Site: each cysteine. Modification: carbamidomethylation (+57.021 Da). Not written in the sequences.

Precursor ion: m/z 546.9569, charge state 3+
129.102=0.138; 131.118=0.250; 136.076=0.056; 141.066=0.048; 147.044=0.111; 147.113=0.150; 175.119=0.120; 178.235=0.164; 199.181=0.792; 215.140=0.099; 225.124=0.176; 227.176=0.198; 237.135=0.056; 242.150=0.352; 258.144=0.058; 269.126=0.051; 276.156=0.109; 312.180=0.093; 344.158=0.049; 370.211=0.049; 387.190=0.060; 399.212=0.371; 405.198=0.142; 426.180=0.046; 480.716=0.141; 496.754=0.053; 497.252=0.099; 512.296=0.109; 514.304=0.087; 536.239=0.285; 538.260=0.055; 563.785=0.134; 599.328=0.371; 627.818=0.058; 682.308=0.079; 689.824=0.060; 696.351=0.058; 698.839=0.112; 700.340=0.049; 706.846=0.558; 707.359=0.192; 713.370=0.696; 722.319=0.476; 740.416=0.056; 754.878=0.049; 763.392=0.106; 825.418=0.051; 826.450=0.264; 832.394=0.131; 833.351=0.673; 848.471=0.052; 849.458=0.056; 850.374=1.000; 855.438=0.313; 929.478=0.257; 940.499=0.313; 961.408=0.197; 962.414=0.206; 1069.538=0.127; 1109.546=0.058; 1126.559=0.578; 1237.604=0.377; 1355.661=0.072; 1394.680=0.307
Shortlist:
- IIGTQGENINSISHR [99%]
Mods: none; Formula: C68H115N23O24; Calculated mass: 1637.8485 Da; Error: +0.2 ppm; Share of listed intensity explained: 46%; Bonds covered: 14 of 14; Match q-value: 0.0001; From protein: Tudor and KH domain-containing protein homolog isoform X1 (LOC113508036, A0A7E5X0U6); Species: Trichoplusia ni; Neutral mass: 1637.849 Da
Fragment assignments:
mz,ion
175.119,y1
199.181,a2
227.176,b2
312.180,y2
344.158,internal-GTQG
399.212,y3
512.296,y4
563.785,y10(2+)
599.328,y5
627.818,y11(2+)
696.351,y6-17
706.846,y13(2+)
713.370,y6
754.878,y14-17(2+)
763.392,y14(2+)
826.450,y7
940.499,y8
1069.538,y9
1109.546,b11-18
1126.559,y10
1237.604,y11-17
1355.661,y12
1394.680,y13-18

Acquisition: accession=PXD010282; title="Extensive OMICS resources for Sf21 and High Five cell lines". The study's record names Spodoptera frugiperda and Trichoplusia ni. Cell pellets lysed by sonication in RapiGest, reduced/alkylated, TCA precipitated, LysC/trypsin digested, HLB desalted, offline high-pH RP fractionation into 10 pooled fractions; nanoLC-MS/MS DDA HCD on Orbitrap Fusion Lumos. Recorded for this sample: strain: High Five; material: cells; extract: tryptic peptides, high pH reversed-phase prefractionated; method: MaxQuant Andromeda peak list, HCD FTMS. Proteolytic enzyme: trypsin. Where isotope peaks gave a fragment's charge, it was converted to its singly charged m/z.